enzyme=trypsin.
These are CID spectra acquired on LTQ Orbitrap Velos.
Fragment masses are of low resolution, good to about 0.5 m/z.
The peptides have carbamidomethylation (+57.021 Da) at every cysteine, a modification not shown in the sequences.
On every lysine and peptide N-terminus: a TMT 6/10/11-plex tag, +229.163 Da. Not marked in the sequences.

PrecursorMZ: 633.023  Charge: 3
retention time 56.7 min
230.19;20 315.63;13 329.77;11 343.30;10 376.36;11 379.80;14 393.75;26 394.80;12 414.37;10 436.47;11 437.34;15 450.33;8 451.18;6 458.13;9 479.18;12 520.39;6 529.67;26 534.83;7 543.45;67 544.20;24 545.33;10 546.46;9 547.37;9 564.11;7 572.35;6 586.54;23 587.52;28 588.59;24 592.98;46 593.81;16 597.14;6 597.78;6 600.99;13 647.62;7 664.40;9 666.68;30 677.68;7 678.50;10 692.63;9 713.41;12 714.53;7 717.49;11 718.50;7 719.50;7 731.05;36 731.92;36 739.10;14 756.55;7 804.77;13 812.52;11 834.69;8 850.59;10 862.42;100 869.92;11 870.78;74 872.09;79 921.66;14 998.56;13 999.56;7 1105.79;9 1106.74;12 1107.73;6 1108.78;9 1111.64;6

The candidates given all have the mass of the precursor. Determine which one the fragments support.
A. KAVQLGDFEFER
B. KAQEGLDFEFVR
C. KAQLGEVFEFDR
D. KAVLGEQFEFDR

Candidate C.

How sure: near certain, 99%
Peak identities:
  329.77 b2^2
  393.75 b3^2
  437.34 y3
  450.33 b4^2
  479.18 b5^2
  543.45 b6^2
  587.52 b1
  592.98 b7^2
  666.68 b8^2
  713.41 y5
  714.53 y5 13C
  731.05 b9^2
  804.77 b10^2
  812.52 y6
  862.42 b11^2
  998.56 y8
  999.56 y8 13C
  1111.64 y9